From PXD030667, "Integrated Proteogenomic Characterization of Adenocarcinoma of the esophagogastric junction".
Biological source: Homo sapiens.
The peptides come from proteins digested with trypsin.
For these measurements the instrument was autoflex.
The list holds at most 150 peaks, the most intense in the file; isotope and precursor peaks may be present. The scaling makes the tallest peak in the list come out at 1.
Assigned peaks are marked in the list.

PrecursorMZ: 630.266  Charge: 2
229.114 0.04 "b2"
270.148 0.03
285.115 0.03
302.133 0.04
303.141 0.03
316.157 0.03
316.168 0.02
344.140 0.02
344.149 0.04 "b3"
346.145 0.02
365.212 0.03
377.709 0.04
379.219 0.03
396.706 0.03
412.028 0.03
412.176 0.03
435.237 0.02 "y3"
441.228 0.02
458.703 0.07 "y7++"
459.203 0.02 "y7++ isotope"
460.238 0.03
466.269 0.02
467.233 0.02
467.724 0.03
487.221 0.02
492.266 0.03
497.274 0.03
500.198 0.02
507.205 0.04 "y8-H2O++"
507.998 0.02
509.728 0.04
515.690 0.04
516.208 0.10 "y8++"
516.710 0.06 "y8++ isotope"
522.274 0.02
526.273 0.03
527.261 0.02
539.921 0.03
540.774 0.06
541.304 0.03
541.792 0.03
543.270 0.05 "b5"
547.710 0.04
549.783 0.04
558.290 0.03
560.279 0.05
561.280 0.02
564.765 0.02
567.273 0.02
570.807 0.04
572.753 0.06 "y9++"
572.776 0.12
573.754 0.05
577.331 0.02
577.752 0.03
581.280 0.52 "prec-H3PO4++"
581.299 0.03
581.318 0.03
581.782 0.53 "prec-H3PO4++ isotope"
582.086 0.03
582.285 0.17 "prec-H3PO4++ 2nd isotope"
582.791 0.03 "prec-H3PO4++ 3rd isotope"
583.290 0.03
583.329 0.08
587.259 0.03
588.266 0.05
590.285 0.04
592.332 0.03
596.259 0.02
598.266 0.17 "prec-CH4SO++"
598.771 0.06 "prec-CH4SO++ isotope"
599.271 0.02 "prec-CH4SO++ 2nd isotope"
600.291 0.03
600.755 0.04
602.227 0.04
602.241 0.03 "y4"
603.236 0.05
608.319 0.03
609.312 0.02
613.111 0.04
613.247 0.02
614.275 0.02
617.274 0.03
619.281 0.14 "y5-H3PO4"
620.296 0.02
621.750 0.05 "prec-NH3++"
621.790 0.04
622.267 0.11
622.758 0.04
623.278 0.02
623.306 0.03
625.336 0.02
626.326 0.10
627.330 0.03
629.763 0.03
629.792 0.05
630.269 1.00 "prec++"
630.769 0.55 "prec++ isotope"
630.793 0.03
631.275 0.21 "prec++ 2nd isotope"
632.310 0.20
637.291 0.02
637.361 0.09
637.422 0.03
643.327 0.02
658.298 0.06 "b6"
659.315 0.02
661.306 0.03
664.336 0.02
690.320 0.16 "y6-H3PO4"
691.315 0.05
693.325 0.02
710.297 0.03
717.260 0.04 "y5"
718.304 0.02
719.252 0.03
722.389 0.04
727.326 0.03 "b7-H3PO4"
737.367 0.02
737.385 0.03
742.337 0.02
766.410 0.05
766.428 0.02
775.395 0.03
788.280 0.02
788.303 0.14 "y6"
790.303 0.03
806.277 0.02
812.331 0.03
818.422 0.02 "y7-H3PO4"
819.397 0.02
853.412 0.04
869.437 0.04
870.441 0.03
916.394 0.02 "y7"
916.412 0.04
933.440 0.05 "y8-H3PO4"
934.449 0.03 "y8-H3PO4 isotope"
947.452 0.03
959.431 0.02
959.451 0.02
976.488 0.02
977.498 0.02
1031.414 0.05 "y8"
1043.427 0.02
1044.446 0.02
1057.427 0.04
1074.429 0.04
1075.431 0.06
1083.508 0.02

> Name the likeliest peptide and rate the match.
  DLDKADS[Phospho]M[Oxidation]IR [0.99]

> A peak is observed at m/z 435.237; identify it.
The signal at m/z 435.237 is annotated y3: the last 3 residues (MIR), charge 1+.